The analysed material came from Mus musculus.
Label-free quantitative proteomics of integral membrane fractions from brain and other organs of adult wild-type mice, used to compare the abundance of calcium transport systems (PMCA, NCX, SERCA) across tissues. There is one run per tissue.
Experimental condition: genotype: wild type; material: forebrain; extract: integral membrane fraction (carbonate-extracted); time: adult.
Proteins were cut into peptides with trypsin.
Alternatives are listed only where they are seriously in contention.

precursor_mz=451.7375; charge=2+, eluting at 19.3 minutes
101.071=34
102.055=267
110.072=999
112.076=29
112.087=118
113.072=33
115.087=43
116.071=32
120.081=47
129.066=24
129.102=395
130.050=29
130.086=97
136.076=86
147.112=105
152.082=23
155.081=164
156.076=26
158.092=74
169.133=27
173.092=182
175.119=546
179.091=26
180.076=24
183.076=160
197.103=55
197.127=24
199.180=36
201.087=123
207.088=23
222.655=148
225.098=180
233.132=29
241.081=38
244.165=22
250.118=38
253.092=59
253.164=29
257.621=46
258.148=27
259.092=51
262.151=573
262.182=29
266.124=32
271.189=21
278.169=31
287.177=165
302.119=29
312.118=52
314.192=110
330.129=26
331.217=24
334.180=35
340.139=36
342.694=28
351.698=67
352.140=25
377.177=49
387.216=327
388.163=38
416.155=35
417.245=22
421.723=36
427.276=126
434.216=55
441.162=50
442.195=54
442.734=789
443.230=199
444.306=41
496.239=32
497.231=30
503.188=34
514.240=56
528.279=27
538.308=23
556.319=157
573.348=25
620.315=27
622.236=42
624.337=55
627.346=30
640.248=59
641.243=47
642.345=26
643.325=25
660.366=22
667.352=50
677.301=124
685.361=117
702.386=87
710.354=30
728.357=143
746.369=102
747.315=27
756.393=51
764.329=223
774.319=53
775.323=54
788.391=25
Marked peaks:
175.12,y1
331.22,y2
444.31,y3
573.35,y4
287.18,y4^2+
702.39,y5
351.70,y5^2+
387.22,y6^2+
201.09,b2
330.13,b3
728.36,b6
158.09,y1-NH3
314.19,y2-NH3
427.28,y3-NH3
556.32,y4-NH3
278.17,y4-H2O^2+
685.36,y5-NH3
342.69,y5-H2O^2+
756.39,y6-NH3
183.08,b2-H2O
312.12,b3-H2O
441.16,b4-H2O
102.06,a1
173.09,a2
442.73,prec-H2O^2+
241.08,internal EE-H2O
259.09,internal EE
528.28,internal EEIR
112.09,R-NH3 immonium
Sequence: EAEEIRR
How sure: 99%
Other candidates: nothing close
Modifications: none; Error: -1.4 ppm; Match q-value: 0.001; Source protein: Rho guanine nucleotide exchange factor 2 (Arhgef2, Q60875); Protein positions: 851-857; Order not shown by the fragments: none